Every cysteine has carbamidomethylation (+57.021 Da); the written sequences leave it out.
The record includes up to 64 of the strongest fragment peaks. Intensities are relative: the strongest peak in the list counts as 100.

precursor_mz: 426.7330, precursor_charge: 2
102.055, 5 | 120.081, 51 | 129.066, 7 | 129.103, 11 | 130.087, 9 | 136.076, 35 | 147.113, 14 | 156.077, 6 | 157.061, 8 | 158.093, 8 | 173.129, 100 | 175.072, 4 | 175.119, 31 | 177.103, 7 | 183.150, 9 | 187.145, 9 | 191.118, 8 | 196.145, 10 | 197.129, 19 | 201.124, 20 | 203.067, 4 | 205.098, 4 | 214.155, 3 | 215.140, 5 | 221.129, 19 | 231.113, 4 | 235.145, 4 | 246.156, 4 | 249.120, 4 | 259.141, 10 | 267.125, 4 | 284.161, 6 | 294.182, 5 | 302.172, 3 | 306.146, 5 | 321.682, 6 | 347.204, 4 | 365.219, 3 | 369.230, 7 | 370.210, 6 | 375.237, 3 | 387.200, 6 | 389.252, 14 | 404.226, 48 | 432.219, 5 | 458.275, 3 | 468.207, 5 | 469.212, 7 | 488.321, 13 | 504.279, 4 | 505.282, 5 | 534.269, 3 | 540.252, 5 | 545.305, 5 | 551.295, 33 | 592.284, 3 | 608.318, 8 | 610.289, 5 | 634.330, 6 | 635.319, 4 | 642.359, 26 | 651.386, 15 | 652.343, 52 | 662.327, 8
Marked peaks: 175.119 [y1 +R], 347.204 [y3 +AT], 404.226 [y4 +G], 551.295 [y5 +F], 652.343 [y6 +T], 201.124 [b2 +SL], 302.172 [b3 +T], 158.093 [y1-NH3], 259.141 [y2-NH3], 387.200 [y4-NH3], 534.269 [y5-NH3], 634.330 [y6-H2O], 635.319 [y6-NH3], 284.161 [b3-H2O], 173.129 [a2], 129.066 [int(GA)], 177.103 [int(FG-CO)], 187.145 [int(LT-CO)], 197.129 [int(LT-H2O)], 205.098 [int(FG)], 215.140 [int(LT)], 306.146 [int(TFG)], 120.081 [F immonium]
Peptide matches:
1. SLTFGATR, about even
2. SITFGATR, about even
Observed mass: 851.451 Da

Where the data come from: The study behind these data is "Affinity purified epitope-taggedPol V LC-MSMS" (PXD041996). Material from Arabidopsis thaliana was analysed. Recorded for this sample: strain: T87 cell line; material: cultured cells; genotype: stably expressing 3xFLAG-10xHis-NRPE1 and GFP; extract: anti-FLAG affinity purified Pol V complex; medium: JPL3 medium. Proteolysis was carried out with trypsin. Instrument and fragmentation method: Q Exactive, HCD.